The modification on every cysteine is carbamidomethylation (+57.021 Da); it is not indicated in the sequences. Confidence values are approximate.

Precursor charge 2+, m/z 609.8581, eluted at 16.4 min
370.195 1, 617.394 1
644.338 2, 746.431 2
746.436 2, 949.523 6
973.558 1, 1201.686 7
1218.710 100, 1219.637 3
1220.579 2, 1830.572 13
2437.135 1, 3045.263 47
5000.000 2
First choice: RIPLHELNAR (low); RLPLHELNAR (low)
Neutral mass: 1217.702 Da
Peak annotations, assuming the first: 370.195 is y6(2+); 949.523 is y8; 617.394 is b5; 746.431 is b6; 973.558 is b8; 1218.710 is prec

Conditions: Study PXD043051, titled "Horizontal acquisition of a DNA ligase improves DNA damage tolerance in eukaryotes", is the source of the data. Origin (species): Adineta vaga. Recorded for this sample: material: whole animal soluble protein extract. The digestion used trypsin. Instrument for these spectra: timsTOF Pro.